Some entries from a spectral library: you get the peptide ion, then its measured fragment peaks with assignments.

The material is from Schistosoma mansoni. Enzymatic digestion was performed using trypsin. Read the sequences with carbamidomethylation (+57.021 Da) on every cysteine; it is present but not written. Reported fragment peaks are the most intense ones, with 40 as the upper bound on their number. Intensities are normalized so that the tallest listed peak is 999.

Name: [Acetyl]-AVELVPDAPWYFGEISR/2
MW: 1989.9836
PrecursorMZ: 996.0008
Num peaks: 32
148.646 15
170.614 18
175.119 24 y1+
183.148 20
198.267 42
198.278 66
213.123 257 b2+
229.118 131 int. VE
235.238 16
247.513 18
284.429 20
312.096 21
334.414 20
342.166 607 b3+
388.238 22
397.548 25
397.578 127
455.250 184 b4+
456.372 21
526.303 24
561.300 23 y5+
576.289 28
708.370 33 y6+
767.816 30
1154.557 127 y9+
1225.601 515 y10+
1276.600 39
1437.679 999 y12+
1499.430 37
1536.736 53 y13+
1590.175 116
1590.426 142
Reliability: secure, 99%

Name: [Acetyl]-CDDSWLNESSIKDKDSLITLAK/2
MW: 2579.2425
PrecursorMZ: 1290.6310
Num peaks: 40
203.049 758 b1+
218.150 225 y2+
318.094 171 int. DDS
331.235 144 y3+
396.246 76
396.272 129
396.302 133
432.282 572 y4+
433.104 253 b3+
502.124 588 b4-H2O+
520.135 716 b4+
545.369 105 y5+
678.222 107 a5+
688.205 999 b5-H2O+
706.216 301 b5+
745.480 239 y7+
819.298 174 b6+
860.508 124 y8+
883.486 109
988.602 88 y9+
1001.565 92
1014.579 130
1062.385 172 b8+
1087.581 103
1103.632 85 y10+
1231.723 141 y11+
1518.869 125 y14+
1544.816 143
1584.970 209
1585.184 485
1585.505 396
1616.848 101
1647.880 92
1761.937 103 y16+
1762.964 149
1763.910 93
1875.011 112
2274.099 134
2325.053 146
2457.275 114
Reliability: secure, 99%